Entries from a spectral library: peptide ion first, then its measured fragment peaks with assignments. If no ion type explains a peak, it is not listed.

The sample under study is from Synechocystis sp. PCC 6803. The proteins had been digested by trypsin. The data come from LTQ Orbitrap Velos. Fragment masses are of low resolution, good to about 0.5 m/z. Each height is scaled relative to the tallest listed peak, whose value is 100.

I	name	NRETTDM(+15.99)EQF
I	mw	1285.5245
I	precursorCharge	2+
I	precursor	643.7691
Ion m/z,intensity,Ion
254.16,2.2,b2-17
271.23,5.6,b2
497.35,14.8,b8^2
501.34,13.6,b4
552.40,38.4,b9-18^2
561.35,100.0,b9^2
602.37,18.5,b5
603.48,9.0,b5+i
634.93,46.2,prec-18^2
685.27,7.2,y5
686.39,2.7,y5+i
717.32,11.6,b6
718.37,3.6,b6+i
786.34,7.8,y6
787.41,1.7,y6+i
864.36,16.2,b7
865.34,7.9,b7+i
887.45,3.2,y7
975.40,1.9,b8-18
993.35,16.5,b8
994.33,8.7,b8+i
1016.33,6.1,y8
1017.46,2.1,y8+i
1121.43,5.7,b9
1122.46,3.4,b9+i
$$$$
Certainty: 99%

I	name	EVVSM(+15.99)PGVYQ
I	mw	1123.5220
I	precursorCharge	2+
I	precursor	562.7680
Ion m/z,intensity,Ion
201.21,2.6,a2
229.30,3.8,b2
544.29,93.5,b5-18
545.28,33.6,b5-18+i
553.90,14.6,prec-18^2
659.41,1.4,b6
710.35,9.0,y6
711.46,2.9,y6+i
716.36,3.6,b7
717.30,1.4,b7+i
797.42,36.9,y7
798.46,11.6,y7+i
815.48,100.0,b8
816.46,32.4,b8+i
896.57,3.4,y8
960.54,5.3,b9-18
961.55,2.5,b9-18+i
978.48,36.2,b9
979.50,23.2,b9+i
$$$$
Certainty: 95%

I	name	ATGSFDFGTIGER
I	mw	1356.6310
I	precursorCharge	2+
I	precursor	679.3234
Ion m/z,intensity,Ion
446.34,8.5,b5-18
464.28,7.8,b5
474.39,17.1,y4
561.20,6.2,b6-18
575.29,11.1,y5
579.26,9.5,b6
584.49,13.5,y11-18^2
593.34,25.9,y11^2
632.30,51.4,y6
633.36,16.3,y6+i
670.39,100.0,prec-18^2
708.29,13.1,b7-18
726.29,8.9,b7
727.37,3.5,b7+i
779.39,34.8,y7
780.35,9.0,y7+i
783.29,4.0,b8
784.34,2.5,b8+i
866.42,4.1,b9-18
884.46,4.7,b9
894.40,38.2,y8
895.41,12.4,y8+i
979.43,9.1,b10-18
980.35,4.8,b10-18+i
997.32,4.9,b10
1041.39,18.5,y9
1042.44,9.9,y9+i
1183.56,3.0,b12
1185.55,11.6,y11
1186.44,4.8,y11+i
$$$$
Certainty: 99%